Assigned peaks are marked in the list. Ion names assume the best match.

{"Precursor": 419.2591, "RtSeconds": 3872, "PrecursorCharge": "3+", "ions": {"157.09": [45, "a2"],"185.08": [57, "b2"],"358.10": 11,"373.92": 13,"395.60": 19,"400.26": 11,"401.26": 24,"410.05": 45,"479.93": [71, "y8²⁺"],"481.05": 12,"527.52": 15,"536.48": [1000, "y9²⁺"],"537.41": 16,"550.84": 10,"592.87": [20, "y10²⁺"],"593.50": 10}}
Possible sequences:
  ALLDKIEQVVK (confidence 90%)
PTMs: none; Elemental formula: C57H102N14O17; Theoretical neutral mass: 1254.7547 Da; Mass error: +0.6 ppm; Explained intensity: 87%; From protein: Helicase HerA-like C-terminal domain-containing protein (SAMN02745229_01983, A0A1M5Z3N8); Protein positions: 280-290; Neutral mass: 1254.755 Da; Order not shown by the fragments: D4-K11

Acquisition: Conditions of this sample: medium: YCFA medium. The sample was digested using trypsin. These are CID spectra. Fragment masses are of low resolution, good to about 0.5 m/z.